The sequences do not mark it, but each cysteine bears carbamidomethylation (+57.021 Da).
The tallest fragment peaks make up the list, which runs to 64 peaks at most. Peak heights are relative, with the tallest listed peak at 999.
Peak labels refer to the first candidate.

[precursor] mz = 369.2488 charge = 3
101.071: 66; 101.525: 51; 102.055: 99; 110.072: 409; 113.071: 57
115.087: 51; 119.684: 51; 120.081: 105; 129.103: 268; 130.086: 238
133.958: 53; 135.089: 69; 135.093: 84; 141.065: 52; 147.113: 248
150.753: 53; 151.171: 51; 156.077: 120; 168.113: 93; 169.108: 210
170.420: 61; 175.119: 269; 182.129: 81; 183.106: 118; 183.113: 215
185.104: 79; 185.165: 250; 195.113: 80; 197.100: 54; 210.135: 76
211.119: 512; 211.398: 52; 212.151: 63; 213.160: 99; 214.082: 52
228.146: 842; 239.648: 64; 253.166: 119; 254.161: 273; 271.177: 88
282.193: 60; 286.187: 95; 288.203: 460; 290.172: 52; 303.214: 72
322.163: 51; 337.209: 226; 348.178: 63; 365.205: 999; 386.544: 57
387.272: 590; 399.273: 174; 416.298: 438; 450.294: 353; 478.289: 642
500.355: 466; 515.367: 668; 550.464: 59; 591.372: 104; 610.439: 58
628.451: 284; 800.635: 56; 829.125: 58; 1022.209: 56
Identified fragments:
110.072	H immonium
129.103	y1-H2O
130.086	y1-NH3
147.113	y1
183.106	b3++
185.165	internal-LV-CO
210.135	b2-H2O
211.119	b2-NH3
213.160	internal-LV
228.146	b2
239.648	b4++
286.187	y2-NH3
303.214	y2
337.209	a3
348.178	b3-NH3
365.205	b3
399.273	y3-NH3
416.298	y3
450.294	a4
478.289	b4
515.367	y4
591.372	b5
628.451	y5
Interpretation: ARHLLVLRK - 0.99
Modified residues: none; Chemical formula: C50H92N18O10; Calculated mass: 1104.7244 Da; Error: +0.2 ppm; Protein match: Carnitine O-palmitoyltransferase 2, mitochondrial (Cpt2, P52825); Position in protein: 240-248; Species: Mus musculus

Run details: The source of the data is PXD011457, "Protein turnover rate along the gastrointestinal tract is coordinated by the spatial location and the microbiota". Organism(s): Mus musculus. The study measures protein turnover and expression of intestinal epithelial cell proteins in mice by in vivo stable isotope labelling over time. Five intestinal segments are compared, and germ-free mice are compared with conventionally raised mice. Sample details: fraction: SAX fraction pH 11. For digestion, trypsin was used. Method used for fragmentation: HCD.